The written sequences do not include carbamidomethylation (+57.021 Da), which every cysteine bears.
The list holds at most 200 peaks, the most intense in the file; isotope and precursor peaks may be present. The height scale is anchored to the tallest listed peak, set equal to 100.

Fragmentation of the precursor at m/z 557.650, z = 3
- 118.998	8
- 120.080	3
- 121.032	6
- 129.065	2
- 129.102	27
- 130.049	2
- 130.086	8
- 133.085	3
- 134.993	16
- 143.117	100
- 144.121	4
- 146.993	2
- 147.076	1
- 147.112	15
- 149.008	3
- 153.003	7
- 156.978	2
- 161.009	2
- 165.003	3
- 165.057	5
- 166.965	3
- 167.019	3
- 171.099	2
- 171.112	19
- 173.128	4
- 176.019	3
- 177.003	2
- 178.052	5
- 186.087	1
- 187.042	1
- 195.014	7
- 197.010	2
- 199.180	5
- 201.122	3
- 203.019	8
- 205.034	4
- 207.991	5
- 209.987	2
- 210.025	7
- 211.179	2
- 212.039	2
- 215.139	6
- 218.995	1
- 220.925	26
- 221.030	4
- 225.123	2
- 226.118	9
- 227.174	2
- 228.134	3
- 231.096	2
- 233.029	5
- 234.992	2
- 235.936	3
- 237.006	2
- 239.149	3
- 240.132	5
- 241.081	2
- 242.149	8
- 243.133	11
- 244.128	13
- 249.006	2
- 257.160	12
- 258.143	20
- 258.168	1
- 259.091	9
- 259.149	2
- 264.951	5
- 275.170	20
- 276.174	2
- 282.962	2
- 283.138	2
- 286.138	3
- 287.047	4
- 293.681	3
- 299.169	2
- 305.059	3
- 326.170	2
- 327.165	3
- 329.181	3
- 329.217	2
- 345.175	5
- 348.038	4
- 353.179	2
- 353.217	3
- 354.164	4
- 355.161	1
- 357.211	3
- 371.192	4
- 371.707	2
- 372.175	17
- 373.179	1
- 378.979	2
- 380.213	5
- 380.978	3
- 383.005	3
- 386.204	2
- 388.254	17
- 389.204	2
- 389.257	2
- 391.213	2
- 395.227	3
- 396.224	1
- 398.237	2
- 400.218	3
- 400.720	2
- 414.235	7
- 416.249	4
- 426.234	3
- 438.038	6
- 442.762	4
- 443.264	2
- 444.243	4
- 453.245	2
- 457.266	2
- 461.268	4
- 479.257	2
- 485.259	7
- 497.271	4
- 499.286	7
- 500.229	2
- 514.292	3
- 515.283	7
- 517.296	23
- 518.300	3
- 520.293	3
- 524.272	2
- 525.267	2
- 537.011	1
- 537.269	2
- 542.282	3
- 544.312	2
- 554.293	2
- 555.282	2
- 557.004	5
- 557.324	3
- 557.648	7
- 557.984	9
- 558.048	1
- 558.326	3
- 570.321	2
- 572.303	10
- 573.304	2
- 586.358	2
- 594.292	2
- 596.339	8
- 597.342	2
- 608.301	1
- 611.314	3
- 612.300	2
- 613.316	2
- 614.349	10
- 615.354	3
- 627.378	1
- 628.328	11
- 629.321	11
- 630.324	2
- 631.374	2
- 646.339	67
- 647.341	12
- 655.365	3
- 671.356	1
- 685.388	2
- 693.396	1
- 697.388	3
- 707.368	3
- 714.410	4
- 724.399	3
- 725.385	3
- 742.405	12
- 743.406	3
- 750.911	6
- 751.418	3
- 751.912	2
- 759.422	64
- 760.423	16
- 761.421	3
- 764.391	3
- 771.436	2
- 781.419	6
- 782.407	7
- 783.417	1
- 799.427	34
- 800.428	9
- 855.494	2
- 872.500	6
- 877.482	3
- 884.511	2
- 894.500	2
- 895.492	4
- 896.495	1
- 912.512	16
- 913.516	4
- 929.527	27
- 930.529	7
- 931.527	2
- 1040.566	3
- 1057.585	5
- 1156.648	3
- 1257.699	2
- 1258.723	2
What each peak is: 147.112 = y1, 275.170 = y2, 388.254 = y3, 517.296 = y4, 646.339 = y5, 759.422 = y6, 380.213 = y6 2+, 872.500 = y7, 929.527 = y8, 1057.585 = y9, 1156.648 = y10, 1257.699 = y11, 693.396 = y12 2+, 750.911 = y13 2+, 171.112 = b2, 286.138 = b3, 414.235 = b4, 515.283 = b5, 258.143 = b5 2+, 614.349 = b6, 742.405 = b7, 371.707 = b7 2+, 799.427 = b8, 400.218 = b8 2+, 912.512 = b9, 129.102 = y1-H2O, 130.086 = y1-NH3, 257.160 = y2-H2O, 499.286 = y4-H2O, 628.328 = y5-H2O, 1040.566 = y9-NH3, 520.293 = y9-H2O 2+, 570.321 = y10-NH3 2+, 396.224 = b4-H2O, 497.271 = b5-H2O, 596.339 = b6-H2O, 724.399 = b7-H2O, 725.385 = b7-NH3, 781.419 = b8-H2O, 782.407 = b8-NH3, 391.213 = b8-H2O 2+, 894.500 = b9-H2O, 895.492 = b9-NH3, 143.117 = a2, 714.410 = a7, 771.436 = a8, 884.511 = a9, 557.648 = parent 3+, 173.128 = int TV-CO, 186.087 = int QG, 199.180 = int LI-CO, 201.122 = int TV, 215.139 = int IE-CO, 225.123 = int IE-H2O, 227.174 = int LI, 228.134 = int VQ, 231.096 = int EE-CO, 241.081 = int EE-H2O, 242.149 = int LQ, 243.133 = int IE, 244.128 = int DK, 259.091 = int EE, 299.169 = int QGL, 327.165 = int DKT-H2O, 329.181 = int TVQ, 329.217 = int KTV, 345.175 = int DKT, 353.179 = int ELQ-H2O, 354.164 = int IEE-H2O, 357.211 = int IDK, 371.192 = int ELQ, 372.175 = int IEE, 386.204 = int TVQG, 398.237 = int VQGL, 444.243 = int DKTV, 485.259 = int LIEE, 500.229 = int EELQ, 144.121 = a2 M+1, 276.174 = y2 M+1, 373.179 = int IEE M+1, 389.257 = y3 M+1, 400.720 = b8 2+ M+1, 518.300 = y4 M+1, 557.984 = parent 3+ M+1, 597.342 = b6-H2O M+1, 615.354 = b6 M+1, 647.341 = y5 M+1, 743.406 = b7 M+1, 751.418 = y13 2+ M+1, 760.423 = y6 M+1, 761.421 = y6 M+2, 783.417 = b8-NH3 M+1, 800.428 = b8 M+1, 896.495 = b9-NH3 M+1, 913.516 = b9 M+1, 930.529 = y8 M+1, 931.527 = y8 M+2
Sequence: GIDKTVQGLIEELQK
How sure: 99%
Modifications: none | Molecular formula: C73H127N19O25 | Monoisotopic mass: 1669.9251 Da | Precursor neutral mass: 1669.928 Da | Order not fixed by the main ion series: G1-I2

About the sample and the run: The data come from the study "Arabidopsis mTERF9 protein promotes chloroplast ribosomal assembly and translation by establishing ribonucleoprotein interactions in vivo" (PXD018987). organism=Arabidopsis thaliana. Digestion protease: trypsin. Instrument used: Q Exactive.